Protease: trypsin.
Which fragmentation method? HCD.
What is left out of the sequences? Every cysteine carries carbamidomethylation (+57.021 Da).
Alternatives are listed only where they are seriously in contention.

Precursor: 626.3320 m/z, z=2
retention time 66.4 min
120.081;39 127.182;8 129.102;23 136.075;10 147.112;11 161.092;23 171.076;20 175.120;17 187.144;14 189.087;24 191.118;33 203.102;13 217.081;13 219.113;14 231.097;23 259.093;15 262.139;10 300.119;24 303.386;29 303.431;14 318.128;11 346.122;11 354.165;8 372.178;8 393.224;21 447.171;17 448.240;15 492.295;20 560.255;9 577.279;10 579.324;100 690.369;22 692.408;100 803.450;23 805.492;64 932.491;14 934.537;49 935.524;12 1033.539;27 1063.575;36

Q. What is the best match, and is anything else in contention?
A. TSEELLSVAFR (high, 99%)

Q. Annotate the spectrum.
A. y1 = 175.120 | y3 = 393.224 | y4 = 492.295 | y5 = 579.324 | y6 = 692.408 | y7 = 805.492 | y8 = 934.537 | y9 = 1063.575 | b2 = 189.087 | b3 = 318.128 | b4 = 447.171 | b5 = 560.255 | b2-H2O = 171.076 | b3-H2O = 300.119 | a2 = 161.092 | internal AF-CO = 191.118 | internal SE = 217.081 | internal AF = 219.113 | internal EE-CO = 231.097 | internal EE = 259.093 | internal SEE = 346.122 | internal EEL-H2O = 354.165 | internal EEL = 372.178 | imm F = 120.081